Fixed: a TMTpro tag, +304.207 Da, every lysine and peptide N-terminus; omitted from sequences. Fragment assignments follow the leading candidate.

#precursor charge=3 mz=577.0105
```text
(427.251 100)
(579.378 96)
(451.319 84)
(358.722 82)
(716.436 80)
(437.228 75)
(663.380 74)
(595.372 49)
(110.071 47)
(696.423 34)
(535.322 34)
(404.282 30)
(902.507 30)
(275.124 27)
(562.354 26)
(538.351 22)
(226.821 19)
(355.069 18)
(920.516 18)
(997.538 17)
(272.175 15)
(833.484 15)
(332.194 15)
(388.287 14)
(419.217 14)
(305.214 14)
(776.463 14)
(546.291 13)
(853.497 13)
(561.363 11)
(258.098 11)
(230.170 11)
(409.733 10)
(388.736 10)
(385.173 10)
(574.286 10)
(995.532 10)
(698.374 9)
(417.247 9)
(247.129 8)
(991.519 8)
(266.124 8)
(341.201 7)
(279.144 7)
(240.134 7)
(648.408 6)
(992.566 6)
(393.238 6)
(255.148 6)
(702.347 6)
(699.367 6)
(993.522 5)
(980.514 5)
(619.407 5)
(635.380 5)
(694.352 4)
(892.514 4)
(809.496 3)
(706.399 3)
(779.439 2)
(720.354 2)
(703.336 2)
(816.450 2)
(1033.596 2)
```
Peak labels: whole tag 305.21; b_1+ 404.28; y_1+ 451.32; b_2+ 535.32; y_2+ 538.35; y_3+ 595.37; a_3+ 635.38; b_3+ 663.38; y_4+ 696.42; b_4+ 776.46; y_5+ 809.50; b_5+ 833.48; b_6-H2O+ 902.51; b_6+ 920.52; b_7+ 1033.60
Proposed sequence: VMQLGSLTGSK
Confidence: 99%
Competing matches: nothing close
Modifications: only the fixed ones
Cleavages seen: 10 of 10
Organism: Bdellovibrio bacteriovorus
Precursor neutral mass: 1728.010 Da
Order not shown by the fragments: none

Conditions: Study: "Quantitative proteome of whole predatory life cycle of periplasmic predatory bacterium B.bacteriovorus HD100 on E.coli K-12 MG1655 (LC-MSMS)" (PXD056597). Sample origin: Bdellovibrio bacteriovorus HD100. Recorded for this sample: strain: HD100 and K-12 MG1655; material: cell pellet; genotype: wild type; medium: Ca/HEPES buffer. The peptides come from proteins digested with trypsin. Analysis was carried out on Orbitrap Fusion Lumos.